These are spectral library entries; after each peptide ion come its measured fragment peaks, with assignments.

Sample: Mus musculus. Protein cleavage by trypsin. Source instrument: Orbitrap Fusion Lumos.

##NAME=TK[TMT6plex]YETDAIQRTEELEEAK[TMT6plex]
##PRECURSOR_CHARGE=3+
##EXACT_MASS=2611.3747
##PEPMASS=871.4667
mz | Relative | assignment
:-: | :-: | :-:
1228.131 | 100 | 
823.953 | 99 | y12^2+ 13C
823.451 | 88 | y12^2+
967.492 | 77 | b6
230.170 | 66 | whole tag
857.124 | 53 | 
447.312 | 35 | y2
865.796 | 33 | precursor-NH3^3+
376.275 | 31 | y1
1084.042 | 28 | b16^2+ 13C
459.312 | 26 | b2
1219.622 | 26 | 
818.482 | 25 | y5
576.355 | 25 | y3
1038.530 | 24 | b7
705.398 | 23 | y4
1227.630 | 22 | 
1078.043 | 22 | y16^2+ 13C
1192.613 | 21 | 
1177.612 | 20 | y8
1019.520 | 19 | b15^2+ 13C
856.790 | 19 | 
931.990 | 19 | y14^2+ 13C
898.458 | 19 | b13^2+ 13C
1151.613 | 18 | b8
947.524 | 17 | y6
751.418 | 17 | b4
1083.541 | 15 | b16^2+
1077.549 | 15 | y16^2+
1128.566 | 14 | 
931.488 | 14 | y14^2+
386.260 | 13 | 
897.956 | 12 | b13^2+
1206.118 | 12 | 
832.989 | 11 | 
1488.770 | 11 | 
1119.561 | 11 | 
1076.566 | 10 | y7
1019.020 | 10 | b15^2+
833.435 | 10 | b12^2+
Posterior probability: 99%

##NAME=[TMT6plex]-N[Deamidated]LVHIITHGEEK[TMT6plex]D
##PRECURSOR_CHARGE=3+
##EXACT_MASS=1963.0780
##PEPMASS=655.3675
mz | Relative | assignment
:-: | :-: | :-:
347.708 | 100 | b4^2+
806.409 | 97 | y5
110.071 | 74 | immonium H
557.349 | 66 | b3
694.408 | 62 | b4
230.170 | 56 | whole tag
472.237 | 45 | y6^2+
345.197 | 44 | b1
1044.515 | 42 | y7
943.467 | 37 | y6
404.250 | 35 | b5^2+
178.322 | 33 | 
807.492 | 28 | b5
376.276 | 25 | 
248.181 | 24 | 
502.310 | 20 | b7-H2O^2+
749.387 | 19 | y4
1157.599 | 18 | y8
620.345 | 18 | y3
458.281 | 18 | b2
649.698 | 17 | 
491.302 | 17 | y2
522.761 | 15 | y7^2+
920.575 | 15 | b6
903.984 | 14 | 
333.710 | 13 | 
1003.614 | 13 | b7-H2O
673.375 | 13 | int. GEEK[TMT6plex]
239.113 | 12 | int. TH
810.953 | 11 | 
120.081 | 11 | 
511.316 | 11 | b7^2+
1021.623 | 10 | b7
779.498 | 9 | a5
460.791 | 9 | b6^2+
666.413 | 9 | a4
273.212 | 9 | 
350.219 | 8 | int. LVH
195.087 | 8 | int. HG
704.877 | 7 | 
Posterior probability: 99%